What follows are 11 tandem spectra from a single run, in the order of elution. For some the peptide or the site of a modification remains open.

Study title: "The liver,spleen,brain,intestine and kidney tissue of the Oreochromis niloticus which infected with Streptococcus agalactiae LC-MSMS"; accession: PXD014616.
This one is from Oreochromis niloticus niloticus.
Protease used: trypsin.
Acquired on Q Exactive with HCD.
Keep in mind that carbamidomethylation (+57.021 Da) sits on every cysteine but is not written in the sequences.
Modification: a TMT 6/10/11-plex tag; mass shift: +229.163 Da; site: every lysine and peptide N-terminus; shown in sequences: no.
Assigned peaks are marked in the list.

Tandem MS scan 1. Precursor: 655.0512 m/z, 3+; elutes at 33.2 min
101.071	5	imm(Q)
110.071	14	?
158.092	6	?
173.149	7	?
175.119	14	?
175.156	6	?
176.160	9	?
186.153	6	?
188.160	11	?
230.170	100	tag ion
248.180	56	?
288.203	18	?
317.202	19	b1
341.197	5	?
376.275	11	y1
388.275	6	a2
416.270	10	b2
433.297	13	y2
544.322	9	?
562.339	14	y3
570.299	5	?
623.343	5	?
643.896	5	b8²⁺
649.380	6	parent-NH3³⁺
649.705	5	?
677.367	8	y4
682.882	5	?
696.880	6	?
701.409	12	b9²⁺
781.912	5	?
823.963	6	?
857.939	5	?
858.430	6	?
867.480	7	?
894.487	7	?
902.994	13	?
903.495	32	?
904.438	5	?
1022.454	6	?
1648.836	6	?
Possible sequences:
1) SVQGNTLKDEGK - 99%
Modified residues: only the fixed ones
Error: -1.9 ppm
Bond coverage: 6 of 11
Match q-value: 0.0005

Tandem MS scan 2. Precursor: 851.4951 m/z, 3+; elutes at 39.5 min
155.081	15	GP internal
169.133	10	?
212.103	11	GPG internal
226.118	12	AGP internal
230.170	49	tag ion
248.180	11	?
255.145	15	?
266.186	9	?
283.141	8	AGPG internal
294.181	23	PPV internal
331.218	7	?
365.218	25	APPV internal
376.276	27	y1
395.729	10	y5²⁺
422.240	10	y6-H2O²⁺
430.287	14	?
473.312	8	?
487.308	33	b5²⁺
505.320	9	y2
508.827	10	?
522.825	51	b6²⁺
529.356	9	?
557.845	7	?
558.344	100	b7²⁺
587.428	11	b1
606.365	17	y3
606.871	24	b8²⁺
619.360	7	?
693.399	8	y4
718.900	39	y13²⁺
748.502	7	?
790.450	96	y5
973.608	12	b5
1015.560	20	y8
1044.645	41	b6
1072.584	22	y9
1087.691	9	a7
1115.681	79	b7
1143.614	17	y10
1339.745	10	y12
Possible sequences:
1) KVESAAAPPVAGPGAPSTEK with an M+1 precursor - 99%
Modified residues: only the fixed ones
Bond coverage: 13 of 19
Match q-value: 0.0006

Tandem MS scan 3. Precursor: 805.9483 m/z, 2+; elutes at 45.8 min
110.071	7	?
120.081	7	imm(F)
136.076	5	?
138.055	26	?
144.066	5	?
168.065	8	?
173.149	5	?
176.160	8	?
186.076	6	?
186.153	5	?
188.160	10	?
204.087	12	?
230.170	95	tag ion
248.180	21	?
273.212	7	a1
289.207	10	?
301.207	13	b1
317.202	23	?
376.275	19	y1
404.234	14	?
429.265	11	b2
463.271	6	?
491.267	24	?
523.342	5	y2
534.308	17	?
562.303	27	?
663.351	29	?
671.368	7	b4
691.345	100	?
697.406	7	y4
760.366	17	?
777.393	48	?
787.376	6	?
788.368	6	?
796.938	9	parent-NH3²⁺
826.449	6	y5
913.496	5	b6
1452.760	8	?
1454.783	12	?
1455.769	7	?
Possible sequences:
1) AQQNLESSFK with an M+1 precursor - 90%
Modified residues: only the fixed ones
Bond coverage: 7 of 9
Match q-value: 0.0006

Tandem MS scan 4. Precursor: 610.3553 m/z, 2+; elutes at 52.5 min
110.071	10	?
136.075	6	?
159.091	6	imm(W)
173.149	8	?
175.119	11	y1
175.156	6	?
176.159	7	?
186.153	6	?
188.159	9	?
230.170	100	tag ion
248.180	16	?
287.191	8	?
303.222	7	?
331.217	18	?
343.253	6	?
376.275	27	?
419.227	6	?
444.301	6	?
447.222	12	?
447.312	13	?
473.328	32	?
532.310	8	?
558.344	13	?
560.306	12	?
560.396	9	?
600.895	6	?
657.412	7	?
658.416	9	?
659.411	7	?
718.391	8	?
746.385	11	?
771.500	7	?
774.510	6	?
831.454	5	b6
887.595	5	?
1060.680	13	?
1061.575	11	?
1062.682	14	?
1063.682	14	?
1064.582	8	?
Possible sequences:
1) VTTGWGLTR - 55%

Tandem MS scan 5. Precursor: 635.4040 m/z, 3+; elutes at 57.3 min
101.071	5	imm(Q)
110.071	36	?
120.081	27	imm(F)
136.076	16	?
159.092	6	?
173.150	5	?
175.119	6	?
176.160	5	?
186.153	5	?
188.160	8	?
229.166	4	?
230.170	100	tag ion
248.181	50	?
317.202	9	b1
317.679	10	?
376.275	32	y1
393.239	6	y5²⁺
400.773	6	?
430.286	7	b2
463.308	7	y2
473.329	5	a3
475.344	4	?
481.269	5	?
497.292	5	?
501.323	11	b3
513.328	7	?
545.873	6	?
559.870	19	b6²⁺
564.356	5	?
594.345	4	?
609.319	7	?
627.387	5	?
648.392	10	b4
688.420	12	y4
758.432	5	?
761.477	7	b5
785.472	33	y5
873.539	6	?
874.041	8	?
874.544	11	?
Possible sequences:
1) SLAFLKPPQSK with an M+1 precursor - 99%
Modified residues: only the fixed ones
Bond coverage: 9 of 10
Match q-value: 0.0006

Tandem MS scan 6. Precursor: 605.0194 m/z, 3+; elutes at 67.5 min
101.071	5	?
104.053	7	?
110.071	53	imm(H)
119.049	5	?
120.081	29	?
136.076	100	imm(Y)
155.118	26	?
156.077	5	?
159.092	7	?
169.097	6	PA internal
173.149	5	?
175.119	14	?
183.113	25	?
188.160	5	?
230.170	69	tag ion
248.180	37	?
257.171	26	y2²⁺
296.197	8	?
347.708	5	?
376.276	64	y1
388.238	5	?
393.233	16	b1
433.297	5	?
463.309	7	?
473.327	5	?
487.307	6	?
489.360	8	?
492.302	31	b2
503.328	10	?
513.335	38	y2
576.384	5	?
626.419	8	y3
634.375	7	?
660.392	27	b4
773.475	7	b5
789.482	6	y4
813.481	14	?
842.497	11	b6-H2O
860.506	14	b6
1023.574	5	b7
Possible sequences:
1) YVPAISYYIHK with an M+1 precursor - 99%
Modified residues: only the fixed ones
Bond coverage: 9 of 10
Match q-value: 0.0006

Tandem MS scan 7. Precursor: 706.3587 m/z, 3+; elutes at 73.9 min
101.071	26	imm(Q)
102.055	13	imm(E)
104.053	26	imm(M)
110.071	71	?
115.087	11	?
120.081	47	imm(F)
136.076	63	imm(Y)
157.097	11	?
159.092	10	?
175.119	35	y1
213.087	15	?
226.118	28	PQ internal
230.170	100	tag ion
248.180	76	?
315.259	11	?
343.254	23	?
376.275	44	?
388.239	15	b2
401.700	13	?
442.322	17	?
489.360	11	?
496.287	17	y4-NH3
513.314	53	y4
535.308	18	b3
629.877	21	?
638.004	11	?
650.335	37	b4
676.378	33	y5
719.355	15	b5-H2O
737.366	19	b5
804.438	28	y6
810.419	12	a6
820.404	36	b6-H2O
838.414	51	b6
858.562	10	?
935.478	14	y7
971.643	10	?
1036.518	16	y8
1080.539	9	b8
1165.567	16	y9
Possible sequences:
1) SAFDSTIETMQYPQIR with an M+1 precursor - 99%
Modified residues: only the fixed ones
Bond coverage: 12 of 15
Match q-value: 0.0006

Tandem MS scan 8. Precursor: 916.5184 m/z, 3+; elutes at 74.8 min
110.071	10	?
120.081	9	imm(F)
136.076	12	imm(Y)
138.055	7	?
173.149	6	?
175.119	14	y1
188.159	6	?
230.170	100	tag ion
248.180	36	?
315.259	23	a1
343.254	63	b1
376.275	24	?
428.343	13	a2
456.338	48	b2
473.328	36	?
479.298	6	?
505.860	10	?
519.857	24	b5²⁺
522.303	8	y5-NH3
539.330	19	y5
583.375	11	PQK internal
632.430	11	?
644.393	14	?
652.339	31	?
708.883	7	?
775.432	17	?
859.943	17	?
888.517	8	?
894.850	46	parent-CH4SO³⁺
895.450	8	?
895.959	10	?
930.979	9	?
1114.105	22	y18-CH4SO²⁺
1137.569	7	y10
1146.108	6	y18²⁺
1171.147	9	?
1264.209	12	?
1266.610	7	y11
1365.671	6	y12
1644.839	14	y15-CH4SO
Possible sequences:
1) LIPQKPM(ox)VVESFSNYPPLGR with an M+1 precursor - 75%
2) LIPQKP(ox)MVVESFSNYPPLGR with an M+1 precursor - 10%

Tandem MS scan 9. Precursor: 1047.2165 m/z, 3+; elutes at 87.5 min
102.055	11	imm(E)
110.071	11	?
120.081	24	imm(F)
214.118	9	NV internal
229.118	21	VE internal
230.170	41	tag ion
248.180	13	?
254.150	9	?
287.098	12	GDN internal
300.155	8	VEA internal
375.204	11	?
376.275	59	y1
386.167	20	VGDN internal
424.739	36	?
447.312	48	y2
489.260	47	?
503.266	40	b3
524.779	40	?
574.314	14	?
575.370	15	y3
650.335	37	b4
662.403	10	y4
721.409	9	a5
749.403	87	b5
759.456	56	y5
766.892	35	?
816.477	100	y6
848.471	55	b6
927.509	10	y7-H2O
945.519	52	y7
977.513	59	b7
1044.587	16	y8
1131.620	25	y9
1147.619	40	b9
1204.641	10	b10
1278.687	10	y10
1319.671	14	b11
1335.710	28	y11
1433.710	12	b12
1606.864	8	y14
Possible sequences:
1) SADFVVEAVGDNVGTLGFSVEGPSQAK with an M+1 precursor - 99%
Modified residues: only the fixed ones
Bond coverage: 21 of 26
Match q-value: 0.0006

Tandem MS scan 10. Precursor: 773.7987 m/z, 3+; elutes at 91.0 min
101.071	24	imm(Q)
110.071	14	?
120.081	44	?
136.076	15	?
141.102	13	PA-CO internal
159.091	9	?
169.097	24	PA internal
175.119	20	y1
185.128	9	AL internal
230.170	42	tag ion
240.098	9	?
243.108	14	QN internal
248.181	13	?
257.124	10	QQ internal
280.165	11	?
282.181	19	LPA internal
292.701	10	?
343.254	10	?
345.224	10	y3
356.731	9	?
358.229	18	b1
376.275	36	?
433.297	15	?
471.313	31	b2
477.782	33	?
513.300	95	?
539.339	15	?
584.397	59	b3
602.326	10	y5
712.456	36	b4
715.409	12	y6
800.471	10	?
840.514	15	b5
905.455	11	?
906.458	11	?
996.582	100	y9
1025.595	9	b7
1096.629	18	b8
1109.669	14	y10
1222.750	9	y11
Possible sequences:
1) QLIQQNAALLPALLQEIGR with an M+1 precursor - 99%
Modified residues: only the fixed ones
Bond coverage: 13 of 18
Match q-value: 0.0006

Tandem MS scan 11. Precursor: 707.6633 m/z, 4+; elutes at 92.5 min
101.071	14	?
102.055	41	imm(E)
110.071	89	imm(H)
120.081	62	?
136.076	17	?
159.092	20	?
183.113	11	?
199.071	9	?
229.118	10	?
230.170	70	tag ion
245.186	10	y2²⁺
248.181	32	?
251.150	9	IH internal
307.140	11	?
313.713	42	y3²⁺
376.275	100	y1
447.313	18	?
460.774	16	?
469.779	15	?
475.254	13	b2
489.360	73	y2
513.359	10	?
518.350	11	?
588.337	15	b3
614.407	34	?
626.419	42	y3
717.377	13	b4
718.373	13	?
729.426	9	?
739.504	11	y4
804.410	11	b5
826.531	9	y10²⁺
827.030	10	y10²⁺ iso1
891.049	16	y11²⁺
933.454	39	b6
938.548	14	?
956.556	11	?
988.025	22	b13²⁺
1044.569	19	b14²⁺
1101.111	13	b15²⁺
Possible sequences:
1) MNLESEIEALKEELIHLK with an M+1 precursor - 99%
Modified residues: only the fixed ones
Bond coverage: 12 of 17
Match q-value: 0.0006